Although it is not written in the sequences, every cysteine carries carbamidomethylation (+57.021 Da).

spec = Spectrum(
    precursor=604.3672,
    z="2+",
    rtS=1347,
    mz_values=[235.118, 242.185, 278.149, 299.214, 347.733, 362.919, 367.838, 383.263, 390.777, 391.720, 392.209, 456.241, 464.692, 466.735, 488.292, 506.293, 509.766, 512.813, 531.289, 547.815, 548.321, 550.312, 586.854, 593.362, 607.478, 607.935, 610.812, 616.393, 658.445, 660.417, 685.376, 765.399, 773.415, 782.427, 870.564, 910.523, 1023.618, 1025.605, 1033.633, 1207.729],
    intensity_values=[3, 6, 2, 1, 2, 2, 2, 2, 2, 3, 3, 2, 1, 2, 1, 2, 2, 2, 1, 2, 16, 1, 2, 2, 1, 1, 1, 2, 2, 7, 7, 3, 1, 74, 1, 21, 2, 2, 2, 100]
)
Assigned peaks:
- 235.118: int. PH
- 242.185: int. IK
- 391.720: y6++
- 531.289: y4-NH3
- 548.321: y4
- 660.417: b6
- 685.376: y5
- 765.399: y6-NH3
- 782.427: y6
- 870.564: b8
- 910.523: y7
- 1023.618: y8
- 1033.633: b9
- 1207.729: parent
Top candidate: LAIKPHPIYR
Reliability: near certain
Modifications: none
Calculated monoisotopic mass: 1206.7237 Da
Precursor mass error: -3.2 ppm
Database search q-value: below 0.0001
Source protein: DnaJ-class molecular chaperone (CCNA_02860, A0A0H3CBN0)
Organism: Caulobacter vibrioides
Specificity: one end was not made by the enzyme
Residues whose order the peaks leave open: L1-A2, P7-I8

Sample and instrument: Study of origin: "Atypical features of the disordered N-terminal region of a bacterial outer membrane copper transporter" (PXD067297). Sample: Caulobacter vibrioides NA1000. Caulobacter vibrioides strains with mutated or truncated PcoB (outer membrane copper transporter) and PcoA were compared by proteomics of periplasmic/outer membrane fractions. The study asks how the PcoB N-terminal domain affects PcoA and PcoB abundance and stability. Recorded for this sample: strain: NA1000; medium: PYE. The protease used was trypsin. These spectra were measured on timsTOF Pro.